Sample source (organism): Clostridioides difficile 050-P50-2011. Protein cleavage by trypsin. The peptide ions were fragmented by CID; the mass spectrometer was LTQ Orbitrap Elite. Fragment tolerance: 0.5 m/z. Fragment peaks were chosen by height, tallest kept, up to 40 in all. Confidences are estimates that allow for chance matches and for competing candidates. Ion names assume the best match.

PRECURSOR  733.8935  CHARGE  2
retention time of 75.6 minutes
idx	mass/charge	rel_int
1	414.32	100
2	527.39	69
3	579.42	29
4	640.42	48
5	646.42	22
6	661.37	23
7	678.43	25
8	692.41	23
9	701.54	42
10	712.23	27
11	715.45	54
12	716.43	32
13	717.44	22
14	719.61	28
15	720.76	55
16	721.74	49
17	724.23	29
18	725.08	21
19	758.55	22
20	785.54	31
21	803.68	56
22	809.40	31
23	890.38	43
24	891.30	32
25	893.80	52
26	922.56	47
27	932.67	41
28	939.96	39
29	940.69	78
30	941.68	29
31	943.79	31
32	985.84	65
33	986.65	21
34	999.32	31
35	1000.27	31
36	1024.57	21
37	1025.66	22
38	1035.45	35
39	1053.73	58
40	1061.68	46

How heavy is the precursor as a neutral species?
1465.772 Da [(m/z − 1.00728) × 2].

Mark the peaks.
{"y4": 414.32, "y5": 527.39, "y6": 640.42, "b5-H2O": 646.42, "y7": 803.68, "y8": 932.67, "b7": 940.69, "b7 isotope": 941.68, "a8": 1025.66, "b8": 1053.73, "y9": 1061.68}

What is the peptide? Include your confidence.
1) EYIEEYLLPGIK 99%

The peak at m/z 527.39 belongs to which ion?
m/z 527.39 is assigned as y5, that is, the last 5 residues (LPGIK), charge 1+.

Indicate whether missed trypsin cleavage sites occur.
No, none.